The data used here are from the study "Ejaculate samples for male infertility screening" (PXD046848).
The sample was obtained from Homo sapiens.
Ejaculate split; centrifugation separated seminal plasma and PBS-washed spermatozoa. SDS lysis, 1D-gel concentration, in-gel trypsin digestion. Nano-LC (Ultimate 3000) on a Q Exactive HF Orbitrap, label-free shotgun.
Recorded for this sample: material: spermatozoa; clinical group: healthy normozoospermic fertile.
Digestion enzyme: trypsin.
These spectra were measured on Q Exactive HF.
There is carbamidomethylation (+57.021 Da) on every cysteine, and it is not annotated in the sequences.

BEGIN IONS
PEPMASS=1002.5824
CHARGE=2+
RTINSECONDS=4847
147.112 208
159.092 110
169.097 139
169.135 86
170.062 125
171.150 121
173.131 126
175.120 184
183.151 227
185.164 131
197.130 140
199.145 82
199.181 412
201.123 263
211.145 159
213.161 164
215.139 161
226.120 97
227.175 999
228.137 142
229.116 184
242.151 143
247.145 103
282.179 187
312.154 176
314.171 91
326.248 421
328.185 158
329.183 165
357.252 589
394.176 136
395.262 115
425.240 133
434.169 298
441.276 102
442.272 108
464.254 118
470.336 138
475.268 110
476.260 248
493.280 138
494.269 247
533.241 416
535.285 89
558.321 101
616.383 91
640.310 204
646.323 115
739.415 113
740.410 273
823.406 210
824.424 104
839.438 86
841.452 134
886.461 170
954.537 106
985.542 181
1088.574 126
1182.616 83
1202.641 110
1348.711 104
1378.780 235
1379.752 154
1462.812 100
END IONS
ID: ILVVSNPVDILTYIVW[Dioxidation]K (85%); none of these (15%)
Monoisotopic mass: 2003.1343 Da
Error: +7.9 ppm
Matched intensity: 29%
Cleavages seen: 8 of 16
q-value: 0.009
Organism: Homo sapiens
Measured neutral mass: 2003.150 Da
Peak identities: 147.11 = y1 +K; 464.25 = y3 +VW[Dioxidation]; 740.41 = y5 +YI; 841.45 = y6 +T; 954.54 = y7 +L; 1378.78 = y11; 227.18 = b2 +IL; 326.25 = b3 +V; 824.42 = y6-NH3; 199.18 = a2; 425.24 = internal-PVDI; 441.28 = internal-VDIL; 159.09 = imm. W